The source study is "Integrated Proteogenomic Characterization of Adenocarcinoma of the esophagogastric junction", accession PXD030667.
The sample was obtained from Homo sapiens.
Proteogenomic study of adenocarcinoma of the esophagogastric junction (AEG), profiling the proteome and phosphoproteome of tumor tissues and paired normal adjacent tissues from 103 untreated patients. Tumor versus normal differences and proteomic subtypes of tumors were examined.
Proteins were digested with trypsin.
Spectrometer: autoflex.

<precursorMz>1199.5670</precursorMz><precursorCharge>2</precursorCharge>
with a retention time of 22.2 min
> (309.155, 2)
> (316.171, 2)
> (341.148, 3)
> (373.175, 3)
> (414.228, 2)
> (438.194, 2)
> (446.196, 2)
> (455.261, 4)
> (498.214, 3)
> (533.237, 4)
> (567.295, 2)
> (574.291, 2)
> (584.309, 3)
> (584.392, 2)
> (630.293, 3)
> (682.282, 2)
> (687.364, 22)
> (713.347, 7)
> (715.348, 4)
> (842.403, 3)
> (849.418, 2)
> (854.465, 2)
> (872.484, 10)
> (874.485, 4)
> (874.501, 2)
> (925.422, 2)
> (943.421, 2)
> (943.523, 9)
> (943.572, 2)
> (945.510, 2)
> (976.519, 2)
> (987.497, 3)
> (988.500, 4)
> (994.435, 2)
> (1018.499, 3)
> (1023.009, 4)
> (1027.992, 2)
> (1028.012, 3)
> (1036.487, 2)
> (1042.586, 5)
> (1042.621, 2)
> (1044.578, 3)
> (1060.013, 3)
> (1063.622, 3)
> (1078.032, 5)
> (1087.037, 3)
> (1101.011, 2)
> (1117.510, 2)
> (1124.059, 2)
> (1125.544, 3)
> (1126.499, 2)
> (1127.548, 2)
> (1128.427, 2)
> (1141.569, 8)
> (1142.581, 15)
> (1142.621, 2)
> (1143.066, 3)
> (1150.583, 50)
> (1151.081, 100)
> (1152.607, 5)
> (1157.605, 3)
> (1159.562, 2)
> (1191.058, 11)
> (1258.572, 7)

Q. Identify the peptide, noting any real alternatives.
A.
  KES(+79.97)KEEETSIDVAGKPNEVTK, probability 95%

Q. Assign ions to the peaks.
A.
455.261: b(4)-H3PO4
584.309: b(5)-H3PO4
682.282: b(5)
687.364: y(6)
713.347: b(6)-H3PO4
842.403: b(7)-H3PO4
854.465: y(8)-H2O
872.484: y(8)
943.421: b(8)-H3PO4
943.523: y(9)
987.497: y(18)^2
1042.586: y(10)
1117.510: b(20)-H2O^2
1126.499: b(20)^2
1128.427: b(9)
1150.583: precursor-H3PO4^2
1151.081: precursor-H3PO4^2 iso1
1157.605: y(11)
1191.058: precursor-NH3^2
1258.572: b(11)-H3PO4

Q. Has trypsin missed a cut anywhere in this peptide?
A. The number of missed sites is 2: after K1 and K4.

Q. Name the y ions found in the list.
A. y6, y8, y9, y10, y11 and y18.